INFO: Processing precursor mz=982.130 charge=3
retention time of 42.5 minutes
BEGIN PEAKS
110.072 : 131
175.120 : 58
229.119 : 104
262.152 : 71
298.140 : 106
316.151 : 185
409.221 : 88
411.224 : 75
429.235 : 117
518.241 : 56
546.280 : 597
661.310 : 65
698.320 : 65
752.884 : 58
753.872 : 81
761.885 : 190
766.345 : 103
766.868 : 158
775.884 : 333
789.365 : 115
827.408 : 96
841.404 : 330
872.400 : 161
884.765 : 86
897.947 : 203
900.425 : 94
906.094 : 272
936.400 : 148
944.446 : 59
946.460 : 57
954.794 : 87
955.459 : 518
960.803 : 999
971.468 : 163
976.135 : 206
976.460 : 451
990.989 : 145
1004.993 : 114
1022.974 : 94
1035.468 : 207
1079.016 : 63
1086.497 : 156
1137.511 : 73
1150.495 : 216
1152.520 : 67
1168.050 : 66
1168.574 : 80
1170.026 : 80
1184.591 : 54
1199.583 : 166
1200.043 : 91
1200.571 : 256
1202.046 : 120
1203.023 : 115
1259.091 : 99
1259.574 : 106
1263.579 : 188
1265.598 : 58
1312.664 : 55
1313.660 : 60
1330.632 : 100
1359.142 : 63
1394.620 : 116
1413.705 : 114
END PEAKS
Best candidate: IDSLLENDRQQTHMLDVM(ox)QDHFSR [0.99]
Mods: oxidation on M18 | Share of listed intensity explained: 80% | Bond coverage: 20 of 23 | Protein: Clusterin (CLU, P10909) | Taxon: Homo sapiens
Fragment annotation:
110.072  H immonium
175.120  y1
229.119  b2
262.152  y2
298.140  b3-H2O
316.151  b3
409.221  y3
411.224  b4-H2O
429.235  b4
518.241  y8^2+
546.280  y4
661.310  y5
766.345  y12^2+
775.884  b13^2+
789.365  y6
841.404  b14^2+
872.400  y7-CH4SO
897.947  b15^2+
900.425  b8
906.094  y22^3+
936.400  y7
946.460  b16-H2O^2+
955.459  b16^2+
960.803  prec-CH4SO^3+
971.468  y8-CH4SO
976.135  prec-H2O^3+
976.460  prec-NH3^3+
1004.993  b17^2+
1022.974  y16^2+
1035.468  y8
1086.497  y9-CH4SO
1137.511  y18^2+
1150.495  y9
1184.591  b10
1199.583  y10-CH4SO
1200.043  b20^2+
1202.046  y19^2+
1259.574  b21-H2O^2+
1263.579  y10
1312.664  b11
1313.660  b11 isotope
1330.632  y11-CH4SO
1394.620  y11
1413.705  b12

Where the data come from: Sample organism: Homo sapiens. Protein cleavage by trypsin. Fragmentation mode: HCD.